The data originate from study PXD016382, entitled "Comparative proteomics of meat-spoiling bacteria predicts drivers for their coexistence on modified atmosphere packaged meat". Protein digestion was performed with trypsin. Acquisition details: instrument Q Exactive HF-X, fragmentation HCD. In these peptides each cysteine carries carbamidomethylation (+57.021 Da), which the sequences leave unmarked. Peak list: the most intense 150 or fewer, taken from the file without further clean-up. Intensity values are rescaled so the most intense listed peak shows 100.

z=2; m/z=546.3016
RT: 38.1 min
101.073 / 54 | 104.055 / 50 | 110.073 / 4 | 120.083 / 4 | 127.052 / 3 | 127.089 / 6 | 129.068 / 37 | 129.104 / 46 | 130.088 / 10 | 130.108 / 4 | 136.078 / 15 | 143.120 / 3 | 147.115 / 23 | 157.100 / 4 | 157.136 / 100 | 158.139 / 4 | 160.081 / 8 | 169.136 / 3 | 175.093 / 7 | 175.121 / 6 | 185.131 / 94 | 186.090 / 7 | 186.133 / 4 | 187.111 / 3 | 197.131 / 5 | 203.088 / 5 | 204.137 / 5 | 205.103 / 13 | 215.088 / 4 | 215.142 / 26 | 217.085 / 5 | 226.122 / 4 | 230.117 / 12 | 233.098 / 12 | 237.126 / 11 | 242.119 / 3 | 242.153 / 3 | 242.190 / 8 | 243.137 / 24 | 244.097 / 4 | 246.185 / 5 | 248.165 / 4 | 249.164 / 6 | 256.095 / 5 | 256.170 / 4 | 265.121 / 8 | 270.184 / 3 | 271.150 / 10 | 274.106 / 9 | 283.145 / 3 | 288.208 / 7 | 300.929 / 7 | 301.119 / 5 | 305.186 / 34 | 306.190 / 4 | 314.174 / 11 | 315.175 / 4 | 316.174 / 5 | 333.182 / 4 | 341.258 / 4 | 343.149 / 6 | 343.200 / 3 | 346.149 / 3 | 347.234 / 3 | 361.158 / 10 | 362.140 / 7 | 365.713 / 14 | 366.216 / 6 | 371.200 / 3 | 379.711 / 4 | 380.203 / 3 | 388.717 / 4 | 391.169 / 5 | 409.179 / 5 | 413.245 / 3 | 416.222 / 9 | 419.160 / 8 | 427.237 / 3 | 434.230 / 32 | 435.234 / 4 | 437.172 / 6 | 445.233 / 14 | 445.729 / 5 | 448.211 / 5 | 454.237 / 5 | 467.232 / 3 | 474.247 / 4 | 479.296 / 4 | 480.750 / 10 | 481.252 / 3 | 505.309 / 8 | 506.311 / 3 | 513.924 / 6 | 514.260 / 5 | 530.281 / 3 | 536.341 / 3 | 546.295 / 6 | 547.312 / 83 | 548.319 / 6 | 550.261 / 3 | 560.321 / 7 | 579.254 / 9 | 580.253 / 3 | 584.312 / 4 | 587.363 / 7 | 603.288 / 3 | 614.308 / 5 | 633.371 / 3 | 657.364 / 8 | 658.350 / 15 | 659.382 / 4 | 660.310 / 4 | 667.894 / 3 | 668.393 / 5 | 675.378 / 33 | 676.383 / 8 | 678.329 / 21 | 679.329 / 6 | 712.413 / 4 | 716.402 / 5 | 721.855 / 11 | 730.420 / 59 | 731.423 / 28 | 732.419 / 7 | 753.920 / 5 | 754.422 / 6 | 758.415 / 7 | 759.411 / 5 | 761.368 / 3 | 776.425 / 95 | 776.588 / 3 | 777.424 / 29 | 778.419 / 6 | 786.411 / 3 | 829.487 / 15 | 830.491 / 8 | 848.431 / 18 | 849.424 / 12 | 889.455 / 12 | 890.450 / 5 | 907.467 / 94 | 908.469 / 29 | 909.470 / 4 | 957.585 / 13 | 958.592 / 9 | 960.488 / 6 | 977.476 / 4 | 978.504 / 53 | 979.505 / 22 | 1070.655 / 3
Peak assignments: 147.115 is y1+ +K; 248.165 is y2+ +T; 305.186 is y3+ +G; 434.230 is y4+ +E; 675.378 is y6+ +QI; 776.425 is y7+ +T; 388.717 is y7++; 907.467 is y8+ +M; 454.237 is y8++; 978.504 is y9+ +A; 185.131 is b2+ +LA; 316.174 is b3+ +M; 129.104 is y1-H2O+; 130.088 is y1-NH3+; 416.222 is y4-H2O+; 657.364 is y6-H2O+; 658.350 is y6-NH3+; 758.415 is y7-H2O+; 379.711 is y7-H2O++; 380.203 is y7-NH3++; 889.455 is y8-H2O+; 445.233 is y8-H2O++; 960.488 is y9-H2O+; 480.750 is y9-H2O++; 157.136 is a2+; 175.093 is internal AM-CO; 203.088 is internal AM; 205.103 is internal MT-CO; 215.088 is internal MT-H2O; 215.142 is internal IE-CO; 230.117 is internal TQ; 233.098 is internal MT; 242.153 is internal QI; 243.137 is internal IE; 343.149 is internal MTQ-H2O; 343.200 is internal TQI; 361.158 is internal MTQ; 371.200 is internal QIE; 474.247 is internal MTQI; 101.073 is immonium Q; 104.055 is immonium M; 130.108 is y1-H2O+ isotope; 158.139 is a2+ isotope; 186.133 is b2+ isotope; 306.190 is y3+ isotope; 435.234 is y4+ isotope; 481.252 is y9-H2O++ isotope; 676.383 is y6+ isotope; 759.411 is y7-H2O+ isotope; 777.424 is y7+ isotope; 908.469 is y8+ isotope; 909.470 is y8+ 2nd isotope; 979.505 is y9+ isotope
Best hit: LAMTQIEGTK (confidence 0.99)
Precursor error: +17.8 ppm
Matched intensity: 58%
From protein: Pyruvate kinase (pyk, A0A2R8A0K1)
Residues: 92-101
Protein's organism: Carnobacterium divergens
Stretches of unproven order: Q5-I6
Probably co-isolated: GAGDTYIKVPQGTTVK (3+, m/z 545.64): 129.068 is b2+; 186.090 is b3+; 246.185 is y2+; 301.119 is b4+; 347.234 is y3+; 730.420 is y7+; 829.487 is y8+; 957.585 is y9+